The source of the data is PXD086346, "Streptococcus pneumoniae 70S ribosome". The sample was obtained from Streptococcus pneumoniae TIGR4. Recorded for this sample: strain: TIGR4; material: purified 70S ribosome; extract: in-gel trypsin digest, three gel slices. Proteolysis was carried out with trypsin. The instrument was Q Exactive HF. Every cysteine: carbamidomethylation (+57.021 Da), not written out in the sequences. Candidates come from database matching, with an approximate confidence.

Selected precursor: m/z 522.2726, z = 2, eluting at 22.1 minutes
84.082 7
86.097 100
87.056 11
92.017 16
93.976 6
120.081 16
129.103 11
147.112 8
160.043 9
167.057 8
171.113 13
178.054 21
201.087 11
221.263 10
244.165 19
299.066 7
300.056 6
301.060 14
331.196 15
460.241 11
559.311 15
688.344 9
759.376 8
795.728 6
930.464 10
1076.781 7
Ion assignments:
ion	m/z
y1 +K	147.112
y2 +P	244.165
y3 +S	331.196
y4 +E	460.241
y5 +V	559.311
y6 +E	688.344
y7 +A	759.376
y9 +GN	930.464
b2 +IG	171.113
y1-H2O	129.103
internal AE	201.087
K-NH3 immonium	84.082
L/I immonium	86.097
N immonium	87.056
Possible sequences:
#1 IGNAEVESPK: 0.99
Modifications: none
Intensity explained: 66%
Backbone bonds with an ion: 9 of 9
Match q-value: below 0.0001
From protein: Anaerobic ribonucleoside-triphosphate reductase (nrdD, A0A0H2UN67)
Residues: 204-213
Taxon: Streptococcus pneumoniae
Measured neutral mass: 1042.531 Da